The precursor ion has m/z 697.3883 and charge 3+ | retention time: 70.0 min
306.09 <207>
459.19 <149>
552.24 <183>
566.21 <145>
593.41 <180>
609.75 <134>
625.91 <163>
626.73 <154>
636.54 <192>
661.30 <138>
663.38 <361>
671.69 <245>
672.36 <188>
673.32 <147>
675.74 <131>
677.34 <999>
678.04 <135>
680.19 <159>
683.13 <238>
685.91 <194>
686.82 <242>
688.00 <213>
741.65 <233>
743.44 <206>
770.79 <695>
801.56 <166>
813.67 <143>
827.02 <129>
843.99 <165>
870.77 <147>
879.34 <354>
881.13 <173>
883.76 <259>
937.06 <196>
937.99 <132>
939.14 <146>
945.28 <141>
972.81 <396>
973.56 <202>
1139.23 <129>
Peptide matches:
* (cam)-YLLAEKENLSATLQQLAK, 35%
* none of these, 65%
Neutral mass: 2089.143 Da
Fragment annotation: [(459.19, "y4"), (801.56, "y7"), (879.34, "y16^2"), (566.21, "b9^2"), (609.75, "b10^2"), (937.06, "b16^2"), (972.81, "b17^2"), (636.54, "b11-H2O^2"), (686.82, "b12-H2O^2"), (743.44, "b13-H2O^2"), (306.09, "a2")]

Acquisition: Digestion protease: trypsin. Which fragmentation method? CID. Fragments were measured at unit resolution, so match them within 0.5 m/z.